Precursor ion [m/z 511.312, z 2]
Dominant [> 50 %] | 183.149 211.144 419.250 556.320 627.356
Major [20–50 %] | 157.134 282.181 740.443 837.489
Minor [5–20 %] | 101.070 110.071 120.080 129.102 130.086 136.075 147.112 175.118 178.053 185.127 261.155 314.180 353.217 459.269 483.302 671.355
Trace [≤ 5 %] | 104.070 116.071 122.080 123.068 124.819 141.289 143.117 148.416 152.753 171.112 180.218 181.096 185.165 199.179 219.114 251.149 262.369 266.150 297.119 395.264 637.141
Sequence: LAPIAPGINR (99%)
Formula: C46H80N14O12
Theoretical neutral mass: 1020.6080 Da
Share of listed intensity explained: 80%
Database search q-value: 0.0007
Protein: Sperm microtubule inner protein 8 (SPMIP8, Q6URK8)
Protein positions: 113-122
Neutral mass: 1020.609 Da
Order taken from the database: L1-A2, G7-N9
Matched peaks: 143.117 internal GI-CO; 157.134 a2; 171.112 internal GI; 175.118 y1; 183.149 internal PI-CO; 185.127 b2; 211.144 internal PI; 282.181 b3; 314.180 y6(2+); 353.217 internal APIA; 395.264 b4; 419.250 y8(2+); 459.269 y4; 556.320 y5; 627.356 y6; 740.443 y7; 837.489 y8

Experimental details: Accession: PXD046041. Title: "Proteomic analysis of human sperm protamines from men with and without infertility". Taxonomy: Homo sapiens. Sample conditions: material: sperm; extract: acid-extracted protamines, gel bands of protamine 1 and 2. Digestion: trypsin. The instrument was Orbitrap Fusion Lumos.